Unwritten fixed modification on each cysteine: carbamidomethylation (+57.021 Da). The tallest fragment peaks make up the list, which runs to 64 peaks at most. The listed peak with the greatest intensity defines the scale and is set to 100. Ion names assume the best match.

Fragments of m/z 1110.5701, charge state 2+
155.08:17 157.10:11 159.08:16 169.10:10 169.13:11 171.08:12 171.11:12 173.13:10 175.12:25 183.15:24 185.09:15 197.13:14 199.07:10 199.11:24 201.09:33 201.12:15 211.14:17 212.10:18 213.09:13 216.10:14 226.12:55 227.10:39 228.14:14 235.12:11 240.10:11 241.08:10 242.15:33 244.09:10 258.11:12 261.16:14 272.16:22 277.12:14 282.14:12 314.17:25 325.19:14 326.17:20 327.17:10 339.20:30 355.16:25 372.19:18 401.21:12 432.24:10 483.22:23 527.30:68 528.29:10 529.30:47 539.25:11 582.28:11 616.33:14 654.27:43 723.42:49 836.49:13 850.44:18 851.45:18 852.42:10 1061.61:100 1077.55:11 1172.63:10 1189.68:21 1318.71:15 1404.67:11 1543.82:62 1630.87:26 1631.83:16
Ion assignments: y1 +R (175.12), y5 (527.30), y7 +PV (723.42), y8 +L (836.49), y11 +PGA (1061.61), y12 +Q (1189.68), y13 +E (1318.71), y15 +PQ (1543.82), y16 +S (1630.87), b2 +AE (201.09), b3 +L (314.17), y12-NH3 (1172.63), internal-PGA (226.12), internal-GAL (242.15), internal-PGAL (339.20), internal-PQE (355.16), internal-PQEQ (483.22)
Likeliest peptide: AELFESPQEQPGALPVPGPTR (near certain, 99%)
Monoisotopic mass: 2219.1222 Da
Precursor error: +1.5 ppm
Intensity explained: 45%
Bonds covered: 11 of 20
Protein's organism: Felis catus
Stretches of unproven order: A1-E2, F4-E5, P7-Q8, P11-A13, P15-V16, P17-T20

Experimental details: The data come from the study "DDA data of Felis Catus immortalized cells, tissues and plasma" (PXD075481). Sample origin: Felis catus. The digest was prepared with trypsin. The mass spectrometer used was Q Exactive HF, with HCD as the fragmentation method.